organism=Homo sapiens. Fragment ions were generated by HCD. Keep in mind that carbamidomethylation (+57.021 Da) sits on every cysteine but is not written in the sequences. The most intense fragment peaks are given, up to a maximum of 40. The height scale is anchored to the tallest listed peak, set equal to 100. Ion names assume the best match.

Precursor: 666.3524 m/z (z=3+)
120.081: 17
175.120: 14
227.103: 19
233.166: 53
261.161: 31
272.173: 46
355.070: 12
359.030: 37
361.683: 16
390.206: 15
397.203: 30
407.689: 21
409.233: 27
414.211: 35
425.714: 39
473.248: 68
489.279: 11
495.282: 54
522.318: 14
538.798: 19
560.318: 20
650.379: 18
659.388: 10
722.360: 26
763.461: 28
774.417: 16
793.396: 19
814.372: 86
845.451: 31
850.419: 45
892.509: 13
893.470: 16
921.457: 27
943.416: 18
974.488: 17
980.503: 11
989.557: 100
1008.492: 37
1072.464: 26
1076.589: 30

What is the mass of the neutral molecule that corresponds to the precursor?
1996.035 Da, the result of (m/z minus 1.00728) times 3.

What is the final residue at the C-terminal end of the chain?
It is arginine (R).

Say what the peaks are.
* 175.120 = y1
* 272.173 = y2
* 409.233 = y3
* 522.318 = y4
* 650.379 = y5
* 763.461 = y6
* 892.509 = y7
* 989.557 = y8
* 495.282 = y8++
* 1076.589 = y9
* 538.798 = y9++
* 414.211 = b4
* 722.360 = b8
* 361.683 = b8++
* 793.396 = b9
* 397.203 = b9++
* 850.419 = b10
* 425.714 = b10++
* 921.457 = b11
* 1008.492 = b12
* 227.103 = EP internal

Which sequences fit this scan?
RGAEPPGGAGASPELQLHPR, very high, 99%

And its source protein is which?
Neuropeptide B (NPB, Q8NG41), residues 60 to 79.

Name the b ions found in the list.
b4, b8, b9, b10, b11 and b12.